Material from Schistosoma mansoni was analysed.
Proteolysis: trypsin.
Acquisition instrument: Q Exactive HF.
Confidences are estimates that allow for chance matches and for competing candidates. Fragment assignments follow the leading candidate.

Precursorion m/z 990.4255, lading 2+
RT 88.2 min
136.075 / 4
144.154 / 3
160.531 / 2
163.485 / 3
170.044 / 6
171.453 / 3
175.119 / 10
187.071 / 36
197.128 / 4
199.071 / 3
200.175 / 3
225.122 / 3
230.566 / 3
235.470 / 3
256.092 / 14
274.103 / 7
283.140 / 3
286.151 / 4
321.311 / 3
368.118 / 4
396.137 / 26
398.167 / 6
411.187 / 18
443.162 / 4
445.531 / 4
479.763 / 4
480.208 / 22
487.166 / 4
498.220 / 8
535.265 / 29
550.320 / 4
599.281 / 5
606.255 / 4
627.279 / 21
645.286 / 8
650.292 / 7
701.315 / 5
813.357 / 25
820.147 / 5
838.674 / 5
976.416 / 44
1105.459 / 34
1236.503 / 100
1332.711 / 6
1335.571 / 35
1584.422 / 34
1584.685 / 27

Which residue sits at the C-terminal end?
Arginine (R).

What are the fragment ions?
  175.119 y(1)
  535.265 y(4)
  650.292 y(5)
  813.357 y(6)
  976.416 y(7)
  1105.459 y(8)
  1236.503 y(9)
  1335.571 y(10)
  225.122 b(2)
  411.187 b(4)
  498.220 b(5)
  645.286 b(6)
  286.151 y(2)-NH3
  480.208 b(5)-H2O
  627.279 b(6)-H2O
  197.128 a(2)
  187.071 internal-GE
  256.092 internal-GES-H2O
  274.103 internal-GES
  136.075 Imm-Y

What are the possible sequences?
[Gln->pyro-Glu]-QIGESFVMEYYDTMQR (confidence 0.99)

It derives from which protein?
Nuclear transport factor 2 (Q15ES0), residues 13 to 28.

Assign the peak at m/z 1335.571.
The signal at m/z 1335.571 corresponds to y(10), namely the last 10 residues (VMEYYDTMQR), charge 1+.

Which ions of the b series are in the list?
b2, b4, b5 and b6.

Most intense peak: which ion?
mz=1236.503; ion=y(9); description=the last 9 residues (MEYYDTMQR), charge 1+